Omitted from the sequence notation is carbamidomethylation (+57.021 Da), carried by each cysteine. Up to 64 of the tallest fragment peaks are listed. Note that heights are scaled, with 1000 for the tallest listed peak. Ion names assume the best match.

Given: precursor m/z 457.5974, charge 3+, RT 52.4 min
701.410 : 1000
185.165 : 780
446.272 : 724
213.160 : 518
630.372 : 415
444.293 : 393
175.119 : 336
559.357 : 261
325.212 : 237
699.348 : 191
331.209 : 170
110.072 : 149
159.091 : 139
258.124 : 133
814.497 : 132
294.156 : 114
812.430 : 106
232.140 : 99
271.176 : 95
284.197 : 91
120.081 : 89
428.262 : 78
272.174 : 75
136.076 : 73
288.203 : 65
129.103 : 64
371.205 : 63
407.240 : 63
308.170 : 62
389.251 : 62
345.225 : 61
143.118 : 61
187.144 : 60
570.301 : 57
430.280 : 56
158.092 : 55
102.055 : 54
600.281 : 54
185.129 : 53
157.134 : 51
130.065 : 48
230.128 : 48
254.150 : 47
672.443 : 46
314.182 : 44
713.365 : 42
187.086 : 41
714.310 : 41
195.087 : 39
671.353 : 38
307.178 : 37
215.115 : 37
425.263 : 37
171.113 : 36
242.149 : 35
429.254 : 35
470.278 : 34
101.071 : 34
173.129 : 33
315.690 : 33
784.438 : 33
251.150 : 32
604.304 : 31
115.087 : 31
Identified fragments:
446.27	y(4)
175.12	y(1)
559.36	y(5)
699.35	b(6)
110.07	immonium H
294.16	b(3)
812.43	b(7)
271.18	y(2)-NH3
428.26	y(4)-H2O
136.08	immonium Y
288.20	y(2)
129.10	a(2)
407.24	b(4)
308.17	internal GHL
389.25	y(3)
570.30	b(5)
158.09	y(1)-NH3
102.06	immonium E
672.44	y(6)
671.35	a(6)
784.44	a(7)
Rank 1: VGHLYELLGTLR - confident, 99%
Chemical formula: C63H103N17O17 | Calculated monoisotopic mass: 1369.7718 Da | Explained intensity: 33% | Protein match: HTH-type transcriptional regulator (FRAAL1892, Q0RPI9) | Location: 100-111 | Order taken from the database: V1-H3
Probable co-eluting peptide: VLAWIVGR, 2+, precursor 457.28. Ions: b(2) 213.16, y(2) 232.14, b(3) 284.20, y(3) 331.21, y(4) 444.29, b(4) 470.28, y(5) 630.37, y(6) 701.41, y(7) 814.50

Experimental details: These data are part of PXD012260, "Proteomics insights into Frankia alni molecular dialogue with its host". Sample source (organism): Frankia alni ACN14a. Sample conditions: strain: ACN14a. Digestion of the proteins employed trypsin. The spectra were recorded on Q Exactive.